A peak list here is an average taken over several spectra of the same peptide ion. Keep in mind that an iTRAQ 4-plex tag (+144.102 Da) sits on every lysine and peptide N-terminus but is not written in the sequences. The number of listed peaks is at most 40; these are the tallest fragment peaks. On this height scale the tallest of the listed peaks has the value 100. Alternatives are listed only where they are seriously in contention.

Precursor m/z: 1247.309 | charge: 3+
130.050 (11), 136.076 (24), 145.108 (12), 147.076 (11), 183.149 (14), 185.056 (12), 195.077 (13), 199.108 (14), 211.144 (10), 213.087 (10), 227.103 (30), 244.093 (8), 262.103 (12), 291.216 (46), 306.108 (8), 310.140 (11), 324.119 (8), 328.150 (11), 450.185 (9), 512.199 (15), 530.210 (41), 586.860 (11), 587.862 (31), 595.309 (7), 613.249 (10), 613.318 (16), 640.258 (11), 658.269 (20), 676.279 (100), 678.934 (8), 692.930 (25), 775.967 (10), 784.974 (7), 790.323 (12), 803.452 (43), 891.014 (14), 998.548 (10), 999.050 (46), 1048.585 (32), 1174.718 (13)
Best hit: KSPSDVKPLPSPDTDVPLSSVEIENPETSDQ
Confidence: 90%
Alternative assignments: none
Calculated mass: 3738.9053 Da
Order not shown by the fragments: K1-D5, V6-K7, P8-L9, P10-S11, P12-D13, T14-D15, P17-E24, P26-E27, T28-S29
Ion assignments: 130.050 y1-NH3, 145.108 tag ion, 147.076 y1, 183.149 int PL-CO, 199.108 int PE-CO, 211.144 int PL, 213.087 int PD, 227.103 int PE, 244.093 y2-H2O, 262.103 y2, 310.140 int PET-H2O, 328.150 int PET, 450.185 y4, 530.210 int PETSD, 587.862 b7++, 613.249 int PSPDTD, 613.318 int PLSSVE, 658.269 y6-H2O, 676.279 y6, 692.930 b9++, 775.967 b11-H2O++, 784.974 b11++, 790.323 y7, 803.452 b5, 891.014 b13++, 999.050 b15++, 1048.585 b16++, 1174.718 b7

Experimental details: Species of origin: Plasmodium falciparum. The fragmentation method was HCD.